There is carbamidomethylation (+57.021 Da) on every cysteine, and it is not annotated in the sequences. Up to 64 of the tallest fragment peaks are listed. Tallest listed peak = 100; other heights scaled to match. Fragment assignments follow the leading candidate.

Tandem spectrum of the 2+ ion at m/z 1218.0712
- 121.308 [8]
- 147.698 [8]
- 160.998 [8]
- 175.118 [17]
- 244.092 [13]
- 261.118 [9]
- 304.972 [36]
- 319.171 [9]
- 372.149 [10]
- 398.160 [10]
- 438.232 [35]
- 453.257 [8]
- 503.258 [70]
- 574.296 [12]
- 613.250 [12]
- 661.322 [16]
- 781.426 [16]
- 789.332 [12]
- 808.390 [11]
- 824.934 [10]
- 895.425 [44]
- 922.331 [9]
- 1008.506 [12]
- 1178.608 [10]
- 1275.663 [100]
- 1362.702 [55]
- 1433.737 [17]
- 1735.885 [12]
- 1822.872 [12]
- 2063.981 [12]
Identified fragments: 175.118 -> y1 | 244.092 -> b3 | 319.171 -> y3 | 372.149 -> b4 | 503.258 -> y5 | 574.296 -> y6 | 613.250 -> b7 | 661.322 -> y7 | 808.390 -> y8 | 895.425 -> y9 | 1008.506 -> y10 | 1178.608 -> y12 | 1275.663 -> y13 | 1362.702 -> y14 | 1433.737 -> y15 | 1735.885 -> y18 | 1822.872 -> y19 | 2063.981 -> y22
Sequences that fit: {"AGDQPGSSSSQASPGLLSFSAPSGSR": "99%"}
Elemental formula: C100H159N31O40
Calculated mass: 2434.1361 Da
Matched intensity: 72%
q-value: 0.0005
From protein: WD repeat-containing protein 81 (Wdr81, Q5ND34)
Residues: 670-695
Taxon: Mus musculus
Neutral mass: 2434.128 Da
Stretches of unproven order: A1-D3, P5-S7, S9-Q11, G15-L16, P22-S23, G24-S25

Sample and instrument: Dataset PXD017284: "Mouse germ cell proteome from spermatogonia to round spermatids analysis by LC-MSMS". The analysed material came from Mus musculus. Conditions of this sample: material: male germ cells; fraction: fraction 4. Digestion: trypsin. Mass spectrometer Q Exactive HF, fragmentation HCD.